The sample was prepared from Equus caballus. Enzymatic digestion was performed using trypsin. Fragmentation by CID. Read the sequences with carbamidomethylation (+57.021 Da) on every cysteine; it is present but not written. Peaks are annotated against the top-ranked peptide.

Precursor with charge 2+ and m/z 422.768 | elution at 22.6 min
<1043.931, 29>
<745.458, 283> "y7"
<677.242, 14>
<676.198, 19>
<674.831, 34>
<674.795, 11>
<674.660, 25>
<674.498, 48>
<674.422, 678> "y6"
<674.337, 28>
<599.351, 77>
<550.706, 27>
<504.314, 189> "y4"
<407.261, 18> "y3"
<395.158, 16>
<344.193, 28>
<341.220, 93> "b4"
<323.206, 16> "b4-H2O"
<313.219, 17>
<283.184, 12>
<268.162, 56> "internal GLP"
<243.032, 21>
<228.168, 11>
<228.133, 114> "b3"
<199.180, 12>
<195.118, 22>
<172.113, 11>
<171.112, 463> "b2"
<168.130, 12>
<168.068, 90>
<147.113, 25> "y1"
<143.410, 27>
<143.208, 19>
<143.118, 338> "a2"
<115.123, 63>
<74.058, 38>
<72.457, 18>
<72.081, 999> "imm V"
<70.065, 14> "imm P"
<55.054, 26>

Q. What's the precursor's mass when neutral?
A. (m/z − 1.00728) × 2 = 843.521 Da.

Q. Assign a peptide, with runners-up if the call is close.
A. VAGLPLFK
Conf.: firm, 98%
Also possible: nothing close

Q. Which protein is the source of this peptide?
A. Phosphoinositide phospholipase C (PLCZ1, A0A0B4KE72), residues 360 to 367 (shared; other genes: 2).

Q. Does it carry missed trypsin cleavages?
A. None were missed.

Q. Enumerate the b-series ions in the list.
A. b2, b3 and b4.

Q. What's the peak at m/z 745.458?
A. Peak at m/z 745.458, assigned y7: the last 7 residues (AGLPLFK), charge 1+.